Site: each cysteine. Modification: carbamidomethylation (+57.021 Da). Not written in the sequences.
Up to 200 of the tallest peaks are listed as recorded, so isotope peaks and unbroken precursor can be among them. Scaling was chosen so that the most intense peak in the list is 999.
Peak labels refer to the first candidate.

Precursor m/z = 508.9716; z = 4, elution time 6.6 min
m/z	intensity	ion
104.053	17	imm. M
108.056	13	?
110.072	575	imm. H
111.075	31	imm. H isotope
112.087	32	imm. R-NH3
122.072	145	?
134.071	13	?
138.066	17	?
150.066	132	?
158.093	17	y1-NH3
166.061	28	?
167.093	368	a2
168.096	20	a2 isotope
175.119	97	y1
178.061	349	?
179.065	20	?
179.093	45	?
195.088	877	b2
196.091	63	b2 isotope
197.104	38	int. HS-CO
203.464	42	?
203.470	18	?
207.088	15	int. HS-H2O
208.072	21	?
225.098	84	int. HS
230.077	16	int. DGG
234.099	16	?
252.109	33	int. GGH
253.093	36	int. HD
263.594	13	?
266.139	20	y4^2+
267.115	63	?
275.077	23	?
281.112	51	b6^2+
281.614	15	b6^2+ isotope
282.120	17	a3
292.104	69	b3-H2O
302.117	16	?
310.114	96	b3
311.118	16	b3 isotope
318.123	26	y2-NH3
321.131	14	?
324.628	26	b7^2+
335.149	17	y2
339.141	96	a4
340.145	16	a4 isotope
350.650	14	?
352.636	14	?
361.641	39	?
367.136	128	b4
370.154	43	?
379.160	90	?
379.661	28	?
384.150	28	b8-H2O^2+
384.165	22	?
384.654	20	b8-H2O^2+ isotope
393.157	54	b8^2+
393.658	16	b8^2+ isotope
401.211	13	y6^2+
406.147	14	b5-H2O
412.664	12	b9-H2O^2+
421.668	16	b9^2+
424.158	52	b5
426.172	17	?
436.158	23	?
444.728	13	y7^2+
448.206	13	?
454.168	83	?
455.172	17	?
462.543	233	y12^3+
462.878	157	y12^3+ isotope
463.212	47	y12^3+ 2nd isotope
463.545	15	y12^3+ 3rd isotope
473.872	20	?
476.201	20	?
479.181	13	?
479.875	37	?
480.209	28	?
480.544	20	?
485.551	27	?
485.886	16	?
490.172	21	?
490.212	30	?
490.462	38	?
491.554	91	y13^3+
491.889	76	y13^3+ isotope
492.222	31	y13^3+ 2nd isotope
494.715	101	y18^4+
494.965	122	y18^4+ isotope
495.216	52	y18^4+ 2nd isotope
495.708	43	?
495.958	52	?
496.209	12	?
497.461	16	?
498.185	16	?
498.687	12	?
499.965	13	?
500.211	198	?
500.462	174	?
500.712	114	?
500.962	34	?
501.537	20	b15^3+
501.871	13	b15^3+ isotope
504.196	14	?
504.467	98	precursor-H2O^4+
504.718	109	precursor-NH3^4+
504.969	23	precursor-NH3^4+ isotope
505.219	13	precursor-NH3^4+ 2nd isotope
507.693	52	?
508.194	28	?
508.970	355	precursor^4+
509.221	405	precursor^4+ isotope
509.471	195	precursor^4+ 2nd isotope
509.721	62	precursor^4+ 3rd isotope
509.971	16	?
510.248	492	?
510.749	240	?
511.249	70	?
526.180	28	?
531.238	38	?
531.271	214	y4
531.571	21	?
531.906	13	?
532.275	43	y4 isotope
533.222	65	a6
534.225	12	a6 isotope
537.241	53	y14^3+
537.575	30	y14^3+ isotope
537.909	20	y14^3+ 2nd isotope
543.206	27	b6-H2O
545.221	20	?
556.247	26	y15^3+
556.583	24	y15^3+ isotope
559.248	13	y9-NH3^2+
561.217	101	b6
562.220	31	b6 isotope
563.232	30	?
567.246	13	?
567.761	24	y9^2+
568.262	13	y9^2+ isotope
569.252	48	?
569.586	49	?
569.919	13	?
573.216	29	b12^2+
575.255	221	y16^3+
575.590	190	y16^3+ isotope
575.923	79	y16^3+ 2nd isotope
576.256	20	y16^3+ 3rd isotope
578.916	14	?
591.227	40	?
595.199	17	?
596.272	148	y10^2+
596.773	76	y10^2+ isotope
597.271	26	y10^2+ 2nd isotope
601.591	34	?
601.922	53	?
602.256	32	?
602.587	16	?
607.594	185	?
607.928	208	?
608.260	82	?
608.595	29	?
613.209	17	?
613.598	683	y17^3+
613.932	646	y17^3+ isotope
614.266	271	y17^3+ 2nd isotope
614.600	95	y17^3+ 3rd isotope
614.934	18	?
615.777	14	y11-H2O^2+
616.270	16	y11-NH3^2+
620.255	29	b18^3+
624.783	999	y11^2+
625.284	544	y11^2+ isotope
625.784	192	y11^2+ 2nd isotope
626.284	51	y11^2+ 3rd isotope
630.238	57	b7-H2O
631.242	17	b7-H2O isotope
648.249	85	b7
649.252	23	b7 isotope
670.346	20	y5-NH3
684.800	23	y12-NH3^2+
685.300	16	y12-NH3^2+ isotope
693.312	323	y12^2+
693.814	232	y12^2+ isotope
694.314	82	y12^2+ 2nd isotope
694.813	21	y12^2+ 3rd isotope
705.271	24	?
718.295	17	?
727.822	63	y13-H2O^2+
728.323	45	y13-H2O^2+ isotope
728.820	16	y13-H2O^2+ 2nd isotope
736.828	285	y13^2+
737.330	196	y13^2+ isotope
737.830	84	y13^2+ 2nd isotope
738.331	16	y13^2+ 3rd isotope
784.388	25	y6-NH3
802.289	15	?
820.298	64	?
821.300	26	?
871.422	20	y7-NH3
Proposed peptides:
- GHDGGHSHGGDMSNRPVCR - 99%
PTMs: only the fixed ones | Share of listed intensity explained: 73%

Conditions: Sample from Homo sapiens. Proteins were subjected to digestion with trypsin. Fragmentation by HCD.